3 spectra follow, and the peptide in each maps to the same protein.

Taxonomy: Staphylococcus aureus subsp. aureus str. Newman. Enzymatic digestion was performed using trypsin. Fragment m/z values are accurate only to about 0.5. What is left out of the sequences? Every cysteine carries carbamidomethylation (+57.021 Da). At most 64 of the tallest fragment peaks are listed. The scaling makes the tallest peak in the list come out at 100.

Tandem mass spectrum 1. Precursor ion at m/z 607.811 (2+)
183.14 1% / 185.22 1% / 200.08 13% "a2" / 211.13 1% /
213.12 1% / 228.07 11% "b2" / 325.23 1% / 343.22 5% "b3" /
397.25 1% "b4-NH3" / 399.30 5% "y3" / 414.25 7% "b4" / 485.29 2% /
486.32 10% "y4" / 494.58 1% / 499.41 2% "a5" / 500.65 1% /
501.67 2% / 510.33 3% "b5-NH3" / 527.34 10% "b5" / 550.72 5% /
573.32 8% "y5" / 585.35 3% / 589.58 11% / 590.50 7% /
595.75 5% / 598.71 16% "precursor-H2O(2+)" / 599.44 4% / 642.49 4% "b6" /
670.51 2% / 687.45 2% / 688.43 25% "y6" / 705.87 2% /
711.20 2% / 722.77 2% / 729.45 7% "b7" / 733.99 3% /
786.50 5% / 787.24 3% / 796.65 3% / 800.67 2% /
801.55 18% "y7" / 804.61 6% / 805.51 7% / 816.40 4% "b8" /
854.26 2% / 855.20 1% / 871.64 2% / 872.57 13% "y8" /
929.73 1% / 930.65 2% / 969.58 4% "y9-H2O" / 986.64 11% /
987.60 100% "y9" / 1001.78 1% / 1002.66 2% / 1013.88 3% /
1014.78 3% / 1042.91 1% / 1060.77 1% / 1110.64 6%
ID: NIDALDSSPFK[Label:13C(6)15N(2)] - 99%

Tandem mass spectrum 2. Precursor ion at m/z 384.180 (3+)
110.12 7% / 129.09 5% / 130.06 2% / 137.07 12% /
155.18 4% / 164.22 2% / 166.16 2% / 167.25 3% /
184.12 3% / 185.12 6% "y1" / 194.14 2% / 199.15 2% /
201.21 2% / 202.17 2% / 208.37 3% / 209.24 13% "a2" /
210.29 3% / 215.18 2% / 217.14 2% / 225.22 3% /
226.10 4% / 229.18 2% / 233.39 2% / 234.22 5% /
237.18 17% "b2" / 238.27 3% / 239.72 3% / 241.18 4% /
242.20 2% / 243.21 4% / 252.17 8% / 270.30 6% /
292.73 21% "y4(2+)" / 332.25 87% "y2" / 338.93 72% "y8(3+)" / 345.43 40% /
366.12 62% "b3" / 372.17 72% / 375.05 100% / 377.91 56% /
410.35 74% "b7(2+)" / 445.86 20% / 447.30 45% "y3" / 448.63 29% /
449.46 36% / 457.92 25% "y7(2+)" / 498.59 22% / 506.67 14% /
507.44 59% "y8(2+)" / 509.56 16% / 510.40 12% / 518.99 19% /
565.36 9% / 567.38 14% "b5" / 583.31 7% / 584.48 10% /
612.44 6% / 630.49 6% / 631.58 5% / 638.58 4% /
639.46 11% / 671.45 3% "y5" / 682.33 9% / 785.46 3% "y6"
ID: HVENSHDFR[Label:13C(6)15N(4)] - 99%

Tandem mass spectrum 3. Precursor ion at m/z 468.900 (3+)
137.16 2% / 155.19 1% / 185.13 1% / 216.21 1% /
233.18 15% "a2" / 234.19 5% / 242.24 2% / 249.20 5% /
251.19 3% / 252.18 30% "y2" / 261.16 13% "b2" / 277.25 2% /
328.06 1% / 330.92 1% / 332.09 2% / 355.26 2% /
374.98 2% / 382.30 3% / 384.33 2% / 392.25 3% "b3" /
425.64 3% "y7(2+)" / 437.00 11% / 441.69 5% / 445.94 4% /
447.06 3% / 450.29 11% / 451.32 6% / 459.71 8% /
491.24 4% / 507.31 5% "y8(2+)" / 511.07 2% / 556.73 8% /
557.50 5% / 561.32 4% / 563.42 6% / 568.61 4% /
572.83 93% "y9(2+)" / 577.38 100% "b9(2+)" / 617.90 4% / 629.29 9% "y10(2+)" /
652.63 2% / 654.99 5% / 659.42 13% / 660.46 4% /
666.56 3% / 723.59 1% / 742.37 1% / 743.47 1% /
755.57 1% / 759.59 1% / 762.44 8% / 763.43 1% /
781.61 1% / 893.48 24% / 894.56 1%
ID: FLMYAHFQDPK[Label:13C(6)15N(2)] - 99%

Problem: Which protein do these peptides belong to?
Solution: Glycosyl transferase, group 1 family protein (NWMN_0527, A0A0H3KB58).

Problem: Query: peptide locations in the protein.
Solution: HVENSHDFR (93-101), FLMYAHFQDPK (108-118), NIDALDSSPFK (252-262).

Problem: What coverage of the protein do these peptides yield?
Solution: 31/496 residues (6%).